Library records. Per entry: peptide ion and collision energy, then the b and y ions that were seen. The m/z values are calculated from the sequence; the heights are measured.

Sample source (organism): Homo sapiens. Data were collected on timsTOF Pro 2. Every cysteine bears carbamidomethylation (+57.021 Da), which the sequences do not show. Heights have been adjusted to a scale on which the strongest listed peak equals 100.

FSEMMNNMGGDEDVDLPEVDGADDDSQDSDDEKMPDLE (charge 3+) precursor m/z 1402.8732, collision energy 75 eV
261.145 : 100.0 = y2
364.150 : 53.1 = b3
473.224 : 47.9 = y4
495.191 : 29.2 = b4
604.265 : 51.0 = y5
626.231 : 65.6 = b5
976.429 : 70.8 = y8
985.358 : 21.9 = b8
1042.379 : 28.1 = b9
1048.890 : 80.2 = y19 2+
1178.488 : 43.8 = y10
1211.472 : 32.3 = y22 2+
1268.014 : 72.9 = y23 2+
1343.470 : 19.8 = b12
1375.061 : 75.0 = y25 2+
1432.575 : 11.5 = y26 2+
1508.606 : 52.1 = y13
1557.565 : 28.1 = b14
1611.631 : 87.5 = y30 2+
1785.676 : 44.8 = b16
1853.687 : 19.8 = y16
1867.698 : 60.4 = b34 2+

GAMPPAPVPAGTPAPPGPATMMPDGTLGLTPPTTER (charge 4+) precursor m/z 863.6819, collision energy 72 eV
175.119 : 23.9 = y1
302.158 : 25.6 = y5 2+
304.162 : 11.2 = y2
350.685 : 22.1 = y6 2+
357.159 : 17.0 = b4
401.209 : 10.7 = y7 2+
405.209 : 21.1 = y3
454.212 : 14.2 = b5
506.257 : 9.9 = y4
525.249 : 10.9 = b6
593.327 : 15.0 = y11 2+
603.310 : 21.3 = y5
622.302 : 7.1 = b7
679.352 : 19.3 = y13 2+
700.362 : 100.0 = y6
721.370 : 24.1 = b8
727.878 : 20.8 = y14 2+
793.398 : 21.8 = y15 2+
801.410 : 18.8 = y7
818.423 : 10.4 = b9
889.460 : 14.2 = b10
914.494 : 8.9 = y8
946.482 : 15.7 = b11
971.516 : 47.2 = y9
1047.529 : 5.1 = b12
1070.524 : 17.5 = y21 2+
1084.600 : 19.0 = y10
1119.051 : 16.5 = y22 2+
1144.582 : 6.1 = b13
1185.647 : 6.1 = y11
1215.619 : 18.5 = b14
1242.669 : 2.5 = y12
1357.696 : 11.7 = y13
1454.749 : 13.5 = y14
1585.789 : 7.9 = y15
1716.829 : 6.9 = y16
1735.884 : 2.3 = b20
1866.924 : 10.9 = b21
1888.914 : 6.1 = y18
1997.965 : 4.8 = b22

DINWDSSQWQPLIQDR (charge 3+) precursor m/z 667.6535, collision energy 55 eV
175.119 : 25.3 = y1
229.118 : 13.9 = b2
290.146 : 13.0 = y2
343.161 : 25.0 = b3
418.204 : 62.1 = y3
529.241 : 16.1 = b4
531.289 : 21.3 = y4
644.267 : 11.1 = b5
644.373 : 38.0 = y5
679.347 : 15.1 = y11 2+
731.299 : 16.1 = b6
741.425 : 100.0 = y6
818.332 : 8.9 = b7
869.484 : 33.3 = y7
946.390 : 17.6 = b8
1055.563 : 11.7 = y8
1132.469 : 6.5 = b9
1183.622 : 7.4 = y9
1260.528 : 21.0 = b10
1357.686 : 2.8 = y11
1472.713 : 3.4 = y12

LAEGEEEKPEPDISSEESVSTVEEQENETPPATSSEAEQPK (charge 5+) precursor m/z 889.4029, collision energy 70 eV
244.166 : 100.0 = y2
438.209 : 24.4 = y8 2+
572.304 : 31.7 = y5
621.304 : 73.2 = y12 2+
701.346 : 90.2 = y6
758.320 : 81.7 = b7
935.415 : 91.5 = b17 2+
1047.495 : 46.3 = y10
1112.511 : 11.0 = b10
1144.548 : 36.6 = y11
1241.601 : 39.0 = y12
1324.590 : 29.3 = b12
1429.633 : 25.6 = b26 2+
1437.674 : 57.3 = b13
1471.691 : 11.0 = y14
1740.781 : 53.7 = b16

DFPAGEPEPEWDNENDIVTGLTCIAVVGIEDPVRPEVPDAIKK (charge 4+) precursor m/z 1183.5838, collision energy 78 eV
263.103 : 20.8 = b2
275.208 : 68.6 = y2
336.208 : 44.0 = y6 2+
360.155 : 57.2 = b3
388.292 : 29.6 = y3
431.193 : 41.5 = b4
459.329 : 34.0 = y4
488.214 : 7.6 = b5
576.840 : 80.5 = y10 2+
617.257 : 83.6 = b6
671.409 : 31.4 = y6
674.901 : 22.6 = y12 2+
714.309 : 25.8 = b7
732.414 : 54.1 = y13 2+
770.477 : 34.6 = y7
796.936 : 50.9 = y14 2+
843.352 : 42.8 = b8
853.478 : 32.1 = y15 2+
881.989 : 61.0 = y16 2+
931.523 : 96.9 = y17 2+
981.057 : 45.9 = y18 2+
996.572 : 13.8 = y9
1016.576 : 100.0 = y19 2+
1069.447 : 14.5 = b10
1073.118 : 38.4 = y20 2+
1152.674 : 22.6 = y10
1153.133 : 42.8 = y21 2+
1203.657 : 59.1 = y22 2+
1255.527 : 30.8 = b11
1260.199 : 8.2 = y23 2+
1288.709 : 35.8 = y24 2+
1339.233 : 52.2 = y25 2+
1348.795 : 17.6 = y12
1370.554 : 42.1 = b12
1388.767 : 40.9 = y26 2+
1445.310 : 14.5 = y27 2+
1484.596 : 27.7 = b13
1559.844 : 14.5 = y29 2+
1592.864 : 13.2 = y14
1727.682 : 21.4 = b15
1762.970 : 24.5 = y16
1842.709 : 12.0 = b16
1862.038 : 16.4 = y17
1955.793 : 28.9 = b17
1961.107 : 26.4 = y18